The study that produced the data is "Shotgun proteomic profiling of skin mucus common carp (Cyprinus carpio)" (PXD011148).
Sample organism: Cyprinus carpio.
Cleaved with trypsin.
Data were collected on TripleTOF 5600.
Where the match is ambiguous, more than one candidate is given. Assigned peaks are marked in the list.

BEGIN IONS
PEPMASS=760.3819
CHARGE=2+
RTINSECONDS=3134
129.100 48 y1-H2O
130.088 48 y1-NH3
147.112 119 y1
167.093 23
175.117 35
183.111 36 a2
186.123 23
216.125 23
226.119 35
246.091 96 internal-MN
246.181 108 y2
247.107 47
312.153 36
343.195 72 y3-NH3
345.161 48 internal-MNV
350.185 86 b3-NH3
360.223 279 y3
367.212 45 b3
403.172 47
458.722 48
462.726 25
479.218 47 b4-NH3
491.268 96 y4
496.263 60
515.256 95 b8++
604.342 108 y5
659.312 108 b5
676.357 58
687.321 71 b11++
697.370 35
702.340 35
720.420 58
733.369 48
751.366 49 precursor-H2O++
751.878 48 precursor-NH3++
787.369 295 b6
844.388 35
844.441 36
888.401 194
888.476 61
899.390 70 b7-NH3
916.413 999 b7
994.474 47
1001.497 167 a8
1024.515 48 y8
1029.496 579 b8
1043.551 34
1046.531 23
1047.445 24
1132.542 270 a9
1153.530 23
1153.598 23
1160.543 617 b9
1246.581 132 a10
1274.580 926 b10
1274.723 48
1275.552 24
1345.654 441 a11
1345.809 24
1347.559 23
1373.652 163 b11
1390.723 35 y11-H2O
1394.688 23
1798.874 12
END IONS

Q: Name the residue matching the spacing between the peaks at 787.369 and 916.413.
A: A difference of 129.044 is observed; it matches glutamate (E), residue mass 129.043.

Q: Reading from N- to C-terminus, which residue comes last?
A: K, that is, lysine.

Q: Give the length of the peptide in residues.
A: It contains 12 residues.

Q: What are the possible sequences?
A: [-17.0265]-QVREYQELMNVK
Match confidence: very strong, 99%

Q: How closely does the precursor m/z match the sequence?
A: The theoretical value, m/z 760.3823, yields a relative error of -0.5 ppm.

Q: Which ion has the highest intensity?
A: You are looking at b7 at m/z 916.413, which corresponds to the first 7 residues (QVREYQE), charge 1+.

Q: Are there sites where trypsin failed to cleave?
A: Uncut after R3; total 1.

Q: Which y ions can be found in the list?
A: y1, y2, y3, y4, y5 and y8.